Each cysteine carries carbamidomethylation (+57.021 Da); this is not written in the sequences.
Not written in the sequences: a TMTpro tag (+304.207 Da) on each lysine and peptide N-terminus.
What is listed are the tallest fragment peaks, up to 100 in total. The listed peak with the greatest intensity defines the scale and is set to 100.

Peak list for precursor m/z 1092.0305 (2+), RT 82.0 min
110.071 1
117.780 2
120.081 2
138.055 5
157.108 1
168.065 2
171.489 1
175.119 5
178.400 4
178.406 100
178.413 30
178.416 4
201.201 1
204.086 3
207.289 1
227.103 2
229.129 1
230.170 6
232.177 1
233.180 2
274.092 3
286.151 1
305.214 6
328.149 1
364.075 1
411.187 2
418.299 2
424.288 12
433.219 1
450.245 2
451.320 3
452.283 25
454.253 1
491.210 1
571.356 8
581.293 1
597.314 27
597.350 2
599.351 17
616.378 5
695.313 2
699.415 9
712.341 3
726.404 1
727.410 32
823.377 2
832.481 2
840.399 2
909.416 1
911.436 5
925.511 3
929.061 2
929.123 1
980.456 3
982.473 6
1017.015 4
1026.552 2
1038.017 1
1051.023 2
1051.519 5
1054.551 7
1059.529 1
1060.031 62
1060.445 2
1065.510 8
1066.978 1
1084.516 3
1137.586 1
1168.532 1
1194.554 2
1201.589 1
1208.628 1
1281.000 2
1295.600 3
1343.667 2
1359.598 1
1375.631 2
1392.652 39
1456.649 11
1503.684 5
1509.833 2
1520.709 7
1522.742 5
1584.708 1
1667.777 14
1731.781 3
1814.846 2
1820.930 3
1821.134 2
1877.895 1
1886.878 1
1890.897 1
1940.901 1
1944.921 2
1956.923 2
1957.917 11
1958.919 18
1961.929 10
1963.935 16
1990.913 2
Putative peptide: FFQPTEM[+15.9949]AAQDFFQR 0.99
Modified residues: oxidation on M7 | Elemental formula: C94[13C]7H144N22[15N]2O28S | Precursor error: -0.6 ppm | Matched intensity: 53% | Cleavages seen: 13 of 14 | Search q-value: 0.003 | Protein's organism: Homo sapiens | Order not shown by the fragments: F13-Q14
Annotation: parent-CH4SO++ 1060.031, y_12-CH4SO 1392.652, b_3 727.410, y_4 597.314, b_1 452.283, b_2 599.351, y_14-CH4SO 1667.777, a_1 424.288, y_12 1456.649, a_3 699.415, a_2 571.356, y_9-CH4SO 1065.510, y_13-CH4SO 1520.709, b_6 1054.551, y_8 982.473, whole tag 305.214, b_11-CH4SO 1522.742, y_7 911.436, y_1 175.119, y_14 1731.781, b_5 925.511, y_5 712.341, y_11-CH4SO 1295.600, y_6 840.399, y_10-CH4SO 1194.554, a_6 1026.552, y_3 450.245, b_9 1343.667, immonium F 120.081, y_5-NH3 695.313, y_6-NH3 823.377, b_8-CH4SO 1208.628, b_7-CH4SO 1137.586, PTE internal 328.149, y_3-NH3 433.219, y_13 1584.708, y_11 1359.598, y_1-H2O 157.108, y_2-NH3 286.151, b_7 1201.589

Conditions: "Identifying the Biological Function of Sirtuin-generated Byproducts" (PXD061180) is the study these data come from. Sampled organism(s): Homo sapiens. Sample conditions: strain: HCT116; material: cell lysate; extract: soluble fraction after 48-58 °C heat gradient; multiplexed treatments: water control, O-acetyl-ADP-ribose, ADP-ribose, nicotinamide, NAD, AMP (1 mM each). Proteins were cut into peptides with trypsin. Run on Orbitrap Fusion Lumos, fragmented with HCD.